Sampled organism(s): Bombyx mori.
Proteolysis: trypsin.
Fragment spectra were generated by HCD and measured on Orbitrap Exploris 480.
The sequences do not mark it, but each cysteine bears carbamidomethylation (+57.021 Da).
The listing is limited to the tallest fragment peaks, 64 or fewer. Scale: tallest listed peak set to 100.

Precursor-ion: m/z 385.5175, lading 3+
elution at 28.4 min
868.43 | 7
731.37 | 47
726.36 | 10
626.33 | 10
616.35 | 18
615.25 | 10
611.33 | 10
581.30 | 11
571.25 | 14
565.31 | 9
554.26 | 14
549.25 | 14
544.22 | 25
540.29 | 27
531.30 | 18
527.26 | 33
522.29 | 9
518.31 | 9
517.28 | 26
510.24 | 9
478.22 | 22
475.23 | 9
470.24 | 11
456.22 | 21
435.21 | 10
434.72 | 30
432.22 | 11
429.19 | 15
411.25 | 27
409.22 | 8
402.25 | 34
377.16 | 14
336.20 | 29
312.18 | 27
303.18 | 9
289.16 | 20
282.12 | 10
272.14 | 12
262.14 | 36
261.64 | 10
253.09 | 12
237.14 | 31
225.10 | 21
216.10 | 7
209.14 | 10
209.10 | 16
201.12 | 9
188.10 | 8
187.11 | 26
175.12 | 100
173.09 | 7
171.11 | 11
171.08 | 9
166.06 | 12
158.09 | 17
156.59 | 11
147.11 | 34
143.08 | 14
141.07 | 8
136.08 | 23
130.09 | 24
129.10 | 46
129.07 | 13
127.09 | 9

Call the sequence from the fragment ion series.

The precursor's neutral mass is 1153.531 Da, given m/z 385.5175 and charge 3+.

Start at 19.018 (water plus a proton) and follow the y series from the C-terminus:
y1 175.12: +156.10 = R
y2 312.18: +137.06 = H
y3 411.25: +99.07 = V
y4 540.29: +129.04 = E
y5 611.33: +71.04 = A
y6 726.36: +115.03 = a gap consistent with D
Beyond the last y ion, up to the whole peptide (MH+): 428.18 = a gap that this step does not resolve

b fragments, read from the N-terminus, starting with one proton (1.007):
b2 225.10: +224.09 = a gap, perhaps H + S
b3 282.12: +57.02 = G
b4 429.19: +147.07 = F
b5 544.22: +115.03 = a gap consistent with D
b6 615.25: +71.03 = A

Partial sequence: [224.09 Da]GF[115.03 Da]AEVHR.

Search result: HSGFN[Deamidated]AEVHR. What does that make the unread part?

Gap 224.09 -> HS (224.091)
Gap 115.03 -> N[Deamidated] (115.027)
The peptide's calculated mass is 1153.526 Da.

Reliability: 0.99
Assigned peaks: 156.59 = y2++, 158.09 = y1-NH3, 175.12 = y1, 225.10 = b2, 261.64 = y4-H2O++, 282.12 = b3, 312.18 = y2, 411.25 = y3, 429.19 = b4, 522.29 = y4-H2O, 540.29 = y4, 544.22 = b5, 611.33 = y5, 615.25 = b6, 726.36 = y6